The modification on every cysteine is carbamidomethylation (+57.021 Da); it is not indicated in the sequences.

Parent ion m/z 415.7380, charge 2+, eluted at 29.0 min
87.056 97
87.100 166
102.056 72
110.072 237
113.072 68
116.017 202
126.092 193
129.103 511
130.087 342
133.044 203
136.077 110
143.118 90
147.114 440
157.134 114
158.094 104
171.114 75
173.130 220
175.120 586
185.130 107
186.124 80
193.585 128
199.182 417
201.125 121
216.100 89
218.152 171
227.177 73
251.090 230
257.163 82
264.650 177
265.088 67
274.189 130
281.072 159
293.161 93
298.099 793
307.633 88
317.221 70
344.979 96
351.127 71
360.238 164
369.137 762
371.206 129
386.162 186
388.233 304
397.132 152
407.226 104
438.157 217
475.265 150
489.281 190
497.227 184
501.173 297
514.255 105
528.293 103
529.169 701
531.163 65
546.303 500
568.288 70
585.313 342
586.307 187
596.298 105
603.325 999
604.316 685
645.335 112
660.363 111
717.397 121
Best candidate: (+42.01)-KDIDVAK
P(correct): 0.85
Also possible: other [0.15]
PTMs: acetylation on the N-terminus
Explained intensity: 17%
Bond coverage: 4 of 6
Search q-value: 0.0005
Precursor neutral mass: 829.461 Da
Annotated peaks: {"y1-H2O": 129.10, "y1": 147.11, "y1-NH3": 130.09, "b4-NH3": 497.23, "y2": 218.15, "y2-NH3": 201.13, "y6": 660.36, "b4": 514.26, "b5-NH3": 596.30, "p-NH3 2+": 407.23, "a1": 143.12, "b1": 171.11, "y3": 317.22}

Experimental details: Taxon: Bombyx mori. Sample conditions: material: whole animal; time: egg, freshly laid (white); stage: egg. Protease for the digest: trypsin. Mass spectrometer: Orbitrap Exploris 480. Fragmentation method: HCD.